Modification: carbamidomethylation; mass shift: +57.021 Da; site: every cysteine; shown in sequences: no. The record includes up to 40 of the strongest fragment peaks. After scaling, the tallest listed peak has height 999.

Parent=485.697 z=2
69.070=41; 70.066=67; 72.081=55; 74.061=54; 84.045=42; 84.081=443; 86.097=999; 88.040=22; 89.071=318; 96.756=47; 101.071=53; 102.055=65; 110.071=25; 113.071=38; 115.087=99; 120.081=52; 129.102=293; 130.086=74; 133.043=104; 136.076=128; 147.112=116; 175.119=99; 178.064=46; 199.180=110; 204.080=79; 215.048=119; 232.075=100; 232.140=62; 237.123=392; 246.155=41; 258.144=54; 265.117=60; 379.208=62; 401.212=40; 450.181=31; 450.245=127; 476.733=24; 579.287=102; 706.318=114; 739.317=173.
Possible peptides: {"ACCEAFGR": 0.99}
Modifications: only the fixed ones | Theoretical neutral mass: 969.3797 Da | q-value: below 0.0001 | Source protein: Choline/carnitine acyltransferase domain-containing protein (TRIADDRAFT_50581, B3S2C0) | Order not fixed by the main ion series: none
Identified fragments: y6 (739.317); y4 (450.245); imm C(cam) (133.043); y5 (579.287); b2 (232.075); y1 (175.119); a2 (204.080); imm E (102.055); y2 (232.140); y3 (379.208); imm F (120.081); imm E-H2O (84.045); y7²⁺ (450.181)

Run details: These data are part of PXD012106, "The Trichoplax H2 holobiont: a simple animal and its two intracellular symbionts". The sample was obtained from Trichoplax sp. H2. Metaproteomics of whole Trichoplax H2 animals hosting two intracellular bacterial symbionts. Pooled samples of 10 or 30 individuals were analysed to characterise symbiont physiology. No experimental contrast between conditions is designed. Recorded for this sample: material: whole animals. Peptides were produced with trypsin as the protease. Spectra from Q Exactive, fragmentation method HCD.